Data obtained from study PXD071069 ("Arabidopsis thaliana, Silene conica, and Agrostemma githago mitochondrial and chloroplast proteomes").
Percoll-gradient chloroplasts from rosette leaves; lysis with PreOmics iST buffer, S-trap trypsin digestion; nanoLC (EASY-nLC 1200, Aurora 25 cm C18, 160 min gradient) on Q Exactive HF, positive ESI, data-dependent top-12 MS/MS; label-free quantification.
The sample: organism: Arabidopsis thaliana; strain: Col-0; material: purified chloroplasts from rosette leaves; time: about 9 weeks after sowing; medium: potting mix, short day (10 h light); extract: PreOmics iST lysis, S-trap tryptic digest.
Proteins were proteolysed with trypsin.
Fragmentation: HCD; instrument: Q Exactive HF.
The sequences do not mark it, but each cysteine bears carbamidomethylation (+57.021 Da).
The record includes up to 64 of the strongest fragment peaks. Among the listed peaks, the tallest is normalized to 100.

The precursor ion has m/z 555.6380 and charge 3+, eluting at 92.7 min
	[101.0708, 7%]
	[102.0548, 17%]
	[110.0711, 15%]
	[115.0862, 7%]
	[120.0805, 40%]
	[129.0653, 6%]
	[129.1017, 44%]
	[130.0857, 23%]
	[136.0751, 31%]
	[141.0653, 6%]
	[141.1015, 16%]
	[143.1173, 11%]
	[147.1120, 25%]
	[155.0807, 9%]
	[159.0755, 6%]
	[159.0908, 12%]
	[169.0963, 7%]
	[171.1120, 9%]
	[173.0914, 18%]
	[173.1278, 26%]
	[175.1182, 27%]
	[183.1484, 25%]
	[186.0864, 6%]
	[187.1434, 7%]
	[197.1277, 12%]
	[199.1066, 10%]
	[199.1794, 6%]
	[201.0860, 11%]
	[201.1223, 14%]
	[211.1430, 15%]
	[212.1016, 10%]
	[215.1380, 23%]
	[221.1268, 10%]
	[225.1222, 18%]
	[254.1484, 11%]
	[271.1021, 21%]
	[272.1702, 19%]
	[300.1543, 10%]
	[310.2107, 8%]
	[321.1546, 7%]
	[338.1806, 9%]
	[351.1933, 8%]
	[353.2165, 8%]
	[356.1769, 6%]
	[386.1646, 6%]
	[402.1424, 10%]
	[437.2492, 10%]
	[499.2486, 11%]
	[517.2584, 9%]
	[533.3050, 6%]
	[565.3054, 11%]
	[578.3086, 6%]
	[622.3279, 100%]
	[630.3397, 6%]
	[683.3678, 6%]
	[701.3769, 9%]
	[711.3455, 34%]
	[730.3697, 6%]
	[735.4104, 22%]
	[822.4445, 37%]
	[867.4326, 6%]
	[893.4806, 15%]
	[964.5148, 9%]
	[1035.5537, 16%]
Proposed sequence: ISSQTIAAASLGQVYR
Certainty: almost certain
Not ruled out: nothing close
Modified residues: none | Elemental formula: C72H121N21O24 | Precursor error: +1.7 ppm | Bond coverage: 12 of 15
Peak annotations:
101.0708 Imm-Q
136.0751 Imm-Y
173.1278 a2
175.1182 y1
201.1223 b2
321.1546 y2-NH3
338.1806 y2
437.2492 y3
499.2486 b5-H2O
517.2584 b5
565.3054 y4
622.3279 y5
630.3397 b6
683.3678 b7-H2O
701.3769 b7
735.4104 y6
822.4445 y7
893.4806 y8
964.5148 y9
1035.5537 y10